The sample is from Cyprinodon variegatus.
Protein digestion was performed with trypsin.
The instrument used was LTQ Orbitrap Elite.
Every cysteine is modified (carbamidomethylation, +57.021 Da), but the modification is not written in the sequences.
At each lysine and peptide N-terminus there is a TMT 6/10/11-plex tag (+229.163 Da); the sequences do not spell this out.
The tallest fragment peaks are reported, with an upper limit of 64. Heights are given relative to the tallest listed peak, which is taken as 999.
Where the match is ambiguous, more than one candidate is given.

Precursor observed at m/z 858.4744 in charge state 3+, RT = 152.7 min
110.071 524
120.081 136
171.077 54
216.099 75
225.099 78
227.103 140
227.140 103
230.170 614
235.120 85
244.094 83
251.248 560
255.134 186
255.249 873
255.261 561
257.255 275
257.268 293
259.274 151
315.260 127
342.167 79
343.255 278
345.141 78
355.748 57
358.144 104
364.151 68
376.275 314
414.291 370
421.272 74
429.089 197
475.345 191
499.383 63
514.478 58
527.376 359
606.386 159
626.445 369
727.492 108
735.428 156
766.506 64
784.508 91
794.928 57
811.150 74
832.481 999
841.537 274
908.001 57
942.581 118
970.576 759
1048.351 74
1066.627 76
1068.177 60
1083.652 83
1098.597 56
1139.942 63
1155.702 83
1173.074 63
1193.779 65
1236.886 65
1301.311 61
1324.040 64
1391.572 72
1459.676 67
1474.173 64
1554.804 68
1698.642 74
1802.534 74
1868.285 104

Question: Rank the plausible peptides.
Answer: LALVTGGEIASTFDHPEMVK - very strong, 99%

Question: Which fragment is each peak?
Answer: y1+ = 376.275, y2+ = 475.345, y3+ = 606.386, y4+ = 735.428, y5+ = 832.481, b1+ = 343.255, b2+ = 414.291, b3+ = 527.376, b4+ = 626.445, b5+ = 727.492, b6+ = 784.508, b7+ = 841.537, b8+ = 970.576, b9+ = 1083.652, b6-H2O+ = 766.506, a1+ = 315.260, a3+ = 499.383, a8+ = 942.581, int(TGG) = 216.099, int(PE) = 227.103, int(HP) = 235.120, int(GGE) = 244.094, int(TGGE) = 345.141, int(PEM) = 358.144, int(TFD) = 364.151, imm. H = 110.071, imm. F = 120.081, intact tag = 230.170

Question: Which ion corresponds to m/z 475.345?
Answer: Ion y2+ is the peak at m/z 475.345: the last 2 residues (VK), charge 1+.